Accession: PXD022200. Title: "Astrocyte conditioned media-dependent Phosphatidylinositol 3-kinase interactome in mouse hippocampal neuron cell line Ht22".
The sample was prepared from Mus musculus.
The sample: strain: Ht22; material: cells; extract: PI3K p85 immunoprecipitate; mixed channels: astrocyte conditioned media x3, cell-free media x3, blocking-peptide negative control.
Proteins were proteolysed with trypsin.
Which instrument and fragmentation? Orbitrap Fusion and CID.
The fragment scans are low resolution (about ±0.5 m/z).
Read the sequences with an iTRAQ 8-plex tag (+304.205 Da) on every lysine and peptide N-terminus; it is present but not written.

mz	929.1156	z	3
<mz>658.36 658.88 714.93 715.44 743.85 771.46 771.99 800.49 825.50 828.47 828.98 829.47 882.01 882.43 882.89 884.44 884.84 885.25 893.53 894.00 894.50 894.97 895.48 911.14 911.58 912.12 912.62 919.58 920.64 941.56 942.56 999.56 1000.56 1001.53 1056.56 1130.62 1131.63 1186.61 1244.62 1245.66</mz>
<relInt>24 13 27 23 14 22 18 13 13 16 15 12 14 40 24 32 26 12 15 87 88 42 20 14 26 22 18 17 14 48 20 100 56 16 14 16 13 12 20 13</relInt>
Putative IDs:
#1 EQQN[Deamidated]AFYEILNMPNLNEEQR: 35%
#2 EQ[Deamidated]QNAFYEILNMPNLNEEQR: 25%
#3 EQQ[Deamidated]NAFYEILNMPNLNEEQR: 25%
Source protein: Immunoglobulin G-binding protein A (spa, P38507); Protein's organism: Staphylococcus aureus; Precursor neutral mass: 2784.325 Da
Explained peaks, assuming the first: {"999.56": "y8", "1130.62": "y9", "1244.62": "y10", "800.49": "y13^2+", "882.01": "y14^2+", "1186.61": "b7", "828.47": "b11^2+", "894.00": "b12^2+", "658.36": "y5-17 or b8^2+", "771.46": "b10^2+ or y6-17", "1000.56": "y8 isotope", "1131.63": "y9 isotope", "1245.66": "y10 isotope"}